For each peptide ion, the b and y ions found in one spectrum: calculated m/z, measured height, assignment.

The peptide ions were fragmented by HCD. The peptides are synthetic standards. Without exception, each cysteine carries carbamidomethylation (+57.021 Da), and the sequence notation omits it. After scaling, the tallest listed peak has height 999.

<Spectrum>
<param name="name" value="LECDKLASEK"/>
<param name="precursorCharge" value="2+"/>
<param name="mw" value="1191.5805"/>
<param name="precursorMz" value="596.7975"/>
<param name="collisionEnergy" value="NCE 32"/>
<MZ>147.113 243.134 276.155 338.205 363.187 395.719 403.165 434.225 475.734 518.192 523.745 540.255 547.309 646.286 675.404 759.371 790.430 830.408 917.440 950.461 1046.482 1079.504</MZ>
<RelativeIntensity>468 716 129 11 324 14 117 378 999 78 7 593 346 72 261 100 322 98 46 901 48 202</RelativeIntensity>
<ion>"y(1)" "b(2)" "y(2)" "y(6) 2+" "y(3)" "y(7) 2+" "b(3)" "y(4)" "y(8) 2+" "b(4)" "b(9) 2+" "y(9) 2+" "y(5)" "b(5)" "y(6)" "b(6)" "y(7)" "b(7)" "b(8)" "y(8)" "b(9)" "y(9)"</ion>
</Spectrum>

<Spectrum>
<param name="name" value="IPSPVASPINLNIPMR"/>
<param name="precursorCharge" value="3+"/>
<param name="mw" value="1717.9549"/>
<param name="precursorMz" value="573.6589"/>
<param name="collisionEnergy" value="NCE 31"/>
<MZ>175.119 202.110 211.144 298.176 306.159 395.229 403.212 494.297 516.296 534.305 565.334 630.339 652.366 743.423 749.419 857.466 862.503 970.550 976.546 1089.630</MZ>
<RelativeIntensity>193 66 132 37 44 16 999 99 377 15 73 922 207 357 168 538 118 58 167 22</RelativeIntensity>
<ion>"y(1)" "y(3) 2+" "b(2)" "b(3)" "y(2)" "b(4)" "y(3)" "b(5)" "y(4)" "y(9) 2+" "b(6)" "y(5)" "b(7)" "y(6)" "b(8)" "y(7)" "b(9)" "y(8)" "b(10)" "b(11)"</ion>
</Spectrum>

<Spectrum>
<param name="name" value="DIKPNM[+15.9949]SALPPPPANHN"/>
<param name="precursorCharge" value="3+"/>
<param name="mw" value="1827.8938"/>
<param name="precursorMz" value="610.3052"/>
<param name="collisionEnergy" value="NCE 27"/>
<MZ>133.061 229.118 325.156 358.176 373.683 401.692 422.209 437.210 478.751 493.752 542.279 552.253 631.303 649.305 746.358 802.376 843.411 873.413 986.498</MZ>
<RelativeIntensity>263 119 122 48 151 54 999 53 44 28 28 49 13 232 249 33 419 201 249</RelativeIntensity>
<ion>"y(1)" "b(2)" "y(6) 2+" "b(6) 2+" "y(7) 2+" "b(7) 2+" "y(8) 2+" "b(8) 2+" "y(9) 2+" "b(9) 2+" "b(10) 2+" "y(5)" "y(12) 2+" "y(6)" "y(7)" "b(7)" "y(8)" "b(8)" "b(9)"</ion>
</Spectrum>

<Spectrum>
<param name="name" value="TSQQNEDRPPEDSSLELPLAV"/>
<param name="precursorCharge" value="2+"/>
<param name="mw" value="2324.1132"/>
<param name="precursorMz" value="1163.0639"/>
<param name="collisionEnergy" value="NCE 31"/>
<MZ>118.086 189.087 189.123 302.207 317.146 399.260 445.204 512.344 559.247 641.787 688.290 699.300 742.816 786.332 803.317 842.874 907.395 959.418 963.937 1012.464 1056.470 1069.006 1104.524 1153.523 1282.566 1366.710 1397.593 1484.625 1522.811 1571.657 1637.838 1684.741 1766.881 1813.783 1880.924 1926.868</MZ>
<RelativeIntensity>8 15 87 64 17 999 40 146 23 14 24 36 46 86 24 72 210 265 103 79 21 21 21 6 50 15 125 27 12 34 11 39 6 240 9 243</RelativeIntensity>
<ion>"y(1)" "b(2)" "y(2)" "y(3)" "b(3)" "y(4)" "b(4)" "y(5)" "b(5)" "b(11) 2+" "b(6)" "b(12) 2+" "b(13) 2+" "b(14) 2+" "b(7)" "b(15) 2+" "b(16) 2+" "b(8)" "b(17) 2+" "b(18) 2+" "b(9)" "b(19) 2+" "b(20) 2+" "b(10)" "b(11)" "y(13)" "b(12)" "b(13)" "y(14)" "b(14)" "y(15)" "b(15)" "y(16)" "b(16)" "y(17)" "b(17)"</ion>
</Spectrum>

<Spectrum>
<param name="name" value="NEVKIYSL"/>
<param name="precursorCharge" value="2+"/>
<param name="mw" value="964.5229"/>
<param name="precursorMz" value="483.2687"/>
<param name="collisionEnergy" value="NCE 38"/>
<MZ>132.102 219.134 244.093 312.192 343.161 382.197 584.340 623.376 722.445 747.404</MZ>
<RelativeIntensity>999 875 683 27 404 110 169 279 101 53</RelativeIntensity>
<ion>"y(1)" "y(2)" "b(2)" "y(5) 2+" "b(3)" "y(3)" "b(5)" "y(5)" "y(6)" "b(6)"</ion>
</Spectrum>

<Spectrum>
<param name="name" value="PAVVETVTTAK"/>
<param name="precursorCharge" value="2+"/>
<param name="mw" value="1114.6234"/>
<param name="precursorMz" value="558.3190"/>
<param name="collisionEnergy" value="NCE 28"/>
<MZ>147.113 169.097 218.150 268.166 319.198 367.234 420.245 424.740 474.274 496.277 519.314 597.324 620.361 696.393 749.404 797.440 848.472 947.541 969.525 1018.578</MZ>
<RelativeIntensity>52 999 41 698 62 174 127 11 14 75 65 33 235 17 594 10 887 828 3 363</RelativeIntensity>
<ion>"y(1)" "b(2)" "y(2)" "b(3)" "y(3)" "b(4)" "y(4)" "y(8) 2+" "y(9) 2+" "b(5)" "y(5)" "b(6)" "y(6)" "b(7)" "y(7)" "b(8)" "y(8)" "y(9)" "b(10)" "y(10)"</ion>
</Spectrum>

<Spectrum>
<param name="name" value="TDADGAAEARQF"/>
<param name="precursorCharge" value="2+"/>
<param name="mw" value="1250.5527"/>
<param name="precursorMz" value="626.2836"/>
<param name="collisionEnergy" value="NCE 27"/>
<MZ>166.086 217.082 288.119 294.145 361.185 396.704 403.146 425.214 450.246 460.167 479.715 482.728 518.246 521.283 531.205 543.744 575.760 602.242 650.326 721.363 731.284 792.400 802.321 849.421 958.422 964.448 1035.485 1086.481 1150.512</MZ>
<RelativeIntensity>57 954 315 51 6 6 306 19 168 104 29 27 142 456 195 67 15 82 530 999 46 252 16 576 78 439 319 18 32</RelativeIntensity>
<ion>"y(1)" "b(2)" "b(3)" "y(2)" "y(6) 2+" "y(7) 2+" "b(4)" "y(8) 2+" "y(3)" "b(5)" "b(10) 2+" "y(9) 2+" "y(10) 2+" "y(4)" "b(6)" "b(11) 2+" "y(11) 2+" "b(7)" "y(5)" "y(6)" "b(8)" "y(7)" "b(9)" "y(8)" "b(10)" "y(9)" "y(10)" "b(11)" "y(11)"</ion>
</Spectrum>